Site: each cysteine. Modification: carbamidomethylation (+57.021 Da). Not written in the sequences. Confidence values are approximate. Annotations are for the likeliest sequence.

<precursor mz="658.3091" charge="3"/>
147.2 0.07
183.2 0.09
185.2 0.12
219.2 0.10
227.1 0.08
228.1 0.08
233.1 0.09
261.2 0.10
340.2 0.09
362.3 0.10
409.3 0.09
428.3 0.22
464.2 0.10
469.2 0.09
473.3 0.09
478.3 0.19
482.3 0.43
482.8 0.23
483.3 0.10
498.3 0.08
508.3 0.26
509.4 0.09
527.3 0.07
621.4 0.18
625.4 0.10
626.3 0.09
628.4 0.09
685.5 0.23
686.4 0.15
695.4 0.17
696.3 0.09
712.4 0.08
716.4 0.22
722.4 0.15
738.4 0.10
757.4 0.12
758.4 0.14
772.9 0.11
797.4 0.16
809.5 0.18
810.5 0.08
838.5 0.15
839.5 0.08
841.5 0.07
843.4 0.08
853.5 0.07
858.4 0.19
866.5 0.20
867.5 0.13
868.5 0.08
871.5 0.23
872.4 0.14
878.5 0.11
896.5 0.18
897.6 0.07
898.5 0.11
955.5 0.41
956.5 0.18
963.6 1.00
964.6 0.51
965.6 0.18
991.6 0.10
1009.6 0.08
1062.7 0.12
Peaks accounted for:
147.2  y(1) +K
362.3  y(3) +SQ
695.4  y(5) +FW
858.4  y(6) +Y
955.5  y(7) +P
478.3  y(7) 2+
838.5  y(14) 2+
628.4  b(7)
757.4  b(8) +E
871.5  b(9) +N
853.5  b(9)-H2O
797.4  b(14)-H2O 2+
183.2  a(2)
696.3  y(5) isotope
872.4  b(9) isotope
956.5  y(7) isotope
ID: IPSGASDENFPYFWSQK
Reliability: very high, 99%
Modifications: none; Elemental formula: C92H125N21O28; Cleavages seen: 9 of 16; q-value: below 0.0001; Species: Nitrosopumilus maritimus; Order not shown by the fragments: I1-S3, G4-D7, F13-W14, S15-Q16

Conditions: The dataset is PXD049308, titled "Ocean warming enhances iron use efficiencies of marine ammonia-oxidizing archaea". Biological source: Nitrosopumilus maritimus SCM1. Conditions of this sample: strain: SCM1; material: whole cells; medium: trace metal clean medium with 1 mM ammonia. Peptides were generated by digestion with trypsin. Instrument = Orbitrap Fusion. Fragment m/z values are accurate only to about 0.5.